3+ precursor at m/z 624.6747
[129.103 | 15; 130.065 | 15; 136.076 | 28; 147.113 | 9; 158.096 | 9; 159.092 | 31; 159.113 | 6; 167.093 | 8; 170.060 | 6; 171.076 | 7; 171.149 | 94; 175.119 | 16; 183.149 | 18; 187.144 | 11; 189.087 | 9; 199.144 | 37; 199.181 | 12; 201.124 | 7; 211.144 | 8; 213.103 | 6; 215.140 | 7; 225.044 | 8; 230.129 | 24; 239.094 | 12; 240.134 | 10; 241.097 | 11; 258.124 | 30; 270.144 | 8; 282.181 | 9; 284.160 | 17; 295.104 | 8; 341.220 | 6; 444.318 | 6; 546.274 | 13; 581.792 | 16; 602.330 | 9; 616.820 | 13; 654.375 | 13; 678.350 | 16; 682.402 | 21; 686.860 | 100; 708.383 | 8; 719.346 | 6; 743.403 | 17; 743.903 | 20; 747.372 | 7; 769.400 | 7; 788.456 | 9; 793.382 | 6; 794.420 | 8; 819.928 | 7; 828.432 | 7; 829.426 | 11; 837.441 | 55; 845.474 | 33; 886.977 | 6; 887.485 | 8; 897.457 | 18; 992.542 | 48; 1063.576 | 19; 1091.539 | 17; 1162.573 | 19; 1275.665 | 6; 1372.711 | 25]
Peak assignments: 147.11: y1 | 1162.57: y9 | 581.79: y9^2+ | 1275.67: y10 | 1372.71: y11 | 686.86: y11^2+ | 743.40: y12^2+ | 837.44: y14^2+ | 886.98: y15^2+ | 199.14: b2 | 129.10: y1-18 | 678.35: y11-17^2+ | 828.43: y14-18^2+ | 171.15: a2 | 171.08: int. ST-18 | 183.15: int. LP-28 | 187.14: int. TL-28 | 189.09: int. ST | 211.14: int. LP | 215.14: int. TL | 159.09: imm W | 743.90: y12^2+ iso1 | 887.49: y15^2+ iso1
Assignment: VVSTLPITHQDWLRGK plus a sodium ion in place of a proton (+21.982 Da), site not determined
Confidence: tentative
Neutral mass: 1871.002 Da

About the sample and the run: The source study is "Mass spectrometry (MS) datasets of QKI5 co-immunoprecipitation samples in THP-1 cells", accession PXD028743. The origin of the sample is Homo sapiens. Recorded for this sample: strain: THP-1; material: nuclear lysate; treatment: anti-QKI5 immunoprecipitation. Enzymatic digestion was performed using trypsin. Setup: Q Exactive, HCD.